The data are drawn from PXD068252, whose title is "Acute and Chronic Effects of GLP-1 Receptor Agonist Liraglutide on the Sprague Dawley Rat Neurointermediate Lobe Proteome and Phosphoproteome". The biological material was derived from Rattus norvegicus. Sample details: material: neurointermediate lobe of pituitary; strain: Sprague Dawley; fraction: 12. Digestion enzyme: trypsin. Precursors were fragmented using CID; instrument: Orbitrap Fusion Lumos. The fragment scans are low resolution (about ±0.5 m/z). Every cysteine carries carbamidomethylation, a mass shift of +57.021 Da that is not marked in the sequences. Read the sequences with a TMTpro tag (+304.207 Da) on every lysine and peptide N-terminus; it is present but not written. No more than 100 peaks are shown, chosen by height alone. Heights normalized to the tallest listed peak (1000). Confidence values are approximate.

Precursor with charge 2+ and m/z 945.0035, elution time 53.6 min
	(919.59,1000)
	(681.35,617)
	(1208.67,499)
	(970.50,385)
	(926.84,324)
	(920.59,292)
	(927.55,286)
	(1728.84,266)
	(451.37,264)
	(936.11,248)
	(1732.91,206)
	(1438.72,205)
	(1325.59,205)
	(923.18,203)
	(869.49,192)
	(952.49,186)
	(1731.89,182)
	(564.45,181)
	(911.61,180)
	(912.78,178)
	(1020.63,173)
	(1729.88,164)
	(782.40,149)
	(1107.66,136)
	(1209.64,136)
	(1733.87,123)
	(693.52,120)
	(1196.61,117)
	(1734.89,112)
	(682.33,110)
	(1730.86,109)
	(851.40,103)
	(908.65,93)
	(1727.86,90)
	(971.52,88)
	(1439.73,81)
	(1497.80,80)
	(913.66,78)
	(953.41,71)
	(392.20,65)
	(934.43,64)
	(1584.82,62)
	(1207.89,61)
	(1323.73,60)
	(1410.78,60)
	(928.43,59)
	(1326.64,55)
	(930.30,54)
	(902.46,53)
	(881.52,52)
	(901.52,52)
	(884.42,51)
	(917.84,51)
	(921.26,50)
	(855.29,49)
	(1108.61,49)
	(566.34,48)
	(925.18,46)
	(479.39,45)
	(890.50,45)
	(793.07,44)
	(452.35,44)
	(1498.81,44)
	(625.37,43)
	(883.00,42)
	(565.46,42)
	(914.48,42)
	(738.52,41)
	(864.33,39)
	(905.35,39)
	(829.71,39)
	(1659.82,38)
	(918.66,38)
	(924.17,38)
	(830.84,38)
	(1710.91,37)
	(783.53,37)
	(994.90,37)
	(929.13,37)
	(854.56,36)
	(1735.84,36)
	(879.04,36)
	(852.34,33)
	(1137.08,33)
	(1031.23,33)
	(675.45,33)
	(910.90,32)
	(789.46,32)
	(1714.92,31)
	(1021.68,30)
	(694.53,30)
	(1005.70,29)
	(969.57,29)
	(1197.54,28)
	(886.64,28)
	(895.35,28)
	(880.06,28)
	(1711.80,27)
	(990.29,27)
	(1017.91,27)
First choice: SSSDTSTPEELK (0.99)
Mods: only the fixed ones
Chemical formula: C67[13C]14H135N15[15N]4O31
Monoisotopic mass: 1887.9922 Da
Error: +0.1 ppm
Intensity explained: 60%
Cleavages seen: 10 of 11
Stretches of unproven order: P8-E9
Peak assignments: y5 (919.59) | b4 (681.35) | y8 (1208.67) | b7 (970.50) | y5 isotope (920.59) | y1 (451.37) | prec-H2O 2+ (936.11) | b11 (1438.72) | b10 (1325.59) | b6 (869.49) | b7-H2O (952.49) | y2 (564.45) | y6 (1020.63) | b5 (782.40) | y7 (1107.66) | y8 isotope (1209.64) | y3 (693.52) | b9 (1196.61) | b4 isotope (682.33) | b6-H2O (851.40) | b7 isotope (971.52) | b11 isotope (1439.73) | y11 (1497.80) | b7-H2O isotope (953.41) | b1 (392.20) | y9 (1323.73) | y10 (1410.78) | b10 isotope (1326.64) | y5-NH3 (902.46) | y5-H2O (901.52) | y7 isotope (1108.61) | b3 (566.34) | b2 (479.39) | y1 isotope (452.35) | y11 isotope (1498.81) | y2 isotope (565.46) | b5 isotope (783.53) | b6-H2O isotope (852.34) | y3-H2O (675.45) | y6 isotope (1021.68) | y3 isotope (694.53) | b9 isotope (1197.54)